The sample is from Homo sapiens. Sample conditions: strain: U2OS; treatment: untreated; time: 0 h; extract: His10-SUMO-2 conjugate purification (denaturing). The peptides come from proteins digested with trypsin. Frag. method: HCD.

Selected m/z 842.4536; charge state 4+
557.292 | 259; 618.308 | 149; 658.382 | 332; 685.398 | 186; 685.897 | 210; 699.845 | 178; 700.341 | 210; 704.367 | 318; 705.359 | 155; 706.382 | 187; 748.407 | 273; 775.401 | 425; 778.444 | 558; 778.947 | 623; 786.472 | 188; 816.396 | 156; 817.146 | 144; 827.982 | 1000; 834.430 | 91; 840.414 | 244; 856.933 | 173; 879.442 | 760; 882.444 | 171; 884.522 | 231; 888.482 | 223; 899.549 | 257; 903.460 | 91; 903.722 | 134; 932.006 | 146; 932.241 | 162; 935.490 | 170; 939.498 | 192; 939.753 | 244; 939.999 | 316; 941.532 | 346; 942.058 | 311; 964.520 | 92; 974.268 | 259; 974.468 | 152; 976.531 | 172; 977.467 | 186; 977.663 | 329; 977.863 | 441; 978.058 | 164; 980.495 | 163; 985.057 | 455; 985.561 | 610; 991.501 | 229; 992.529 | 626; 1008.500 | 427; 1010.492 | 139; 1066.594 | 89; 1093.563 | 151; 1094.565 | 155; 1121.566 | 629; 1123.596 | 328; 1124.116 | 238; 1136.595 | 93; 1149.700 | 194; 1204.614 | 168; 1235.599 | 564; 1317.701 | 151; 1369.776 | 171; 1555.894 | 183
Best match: ITYRDVMLENYSNLVSVGYHIIKPDVISK [secure, 99%]
Modified residues: none
Formula: C153H244N38O45S
Precursor mass error: +4.7 ppm
Cleavages seen: 15 of 28
Protein match: Zinc finger protein 12 (ZNF12, P17014)
Location: 31-59
Taxon: Homo sapiens
Neutral mass: 3365.785 Da
Fragment assignments:
658.38: y(6)
786.47: y(7)
899.55: y(8)
1149.70: y(10)
1369.78: y(12)
685.40: y(12)^2
1555.89: y(14)
778.44: y(14)^2
827.98: y(15)^2
884.52: y(16)^2
941.53: y(17)^2
985.06: y(18)^2
1066.59: y(19)^2
1123.60: y(20)^2
748.41: b(6)
879.44: b(7)
992.53: b(8)
1121.57: b(9)
1235.60: b(10)
618.31: b(10)^2
699.85: b(11)^2
856.93: b(14)^2
976.53: y(18)-17^2
685.90: y(12)^2 13C
700.34: b(11)^2 13C
778.95: y(14)^2 13C
985.56: y(18)^2 13C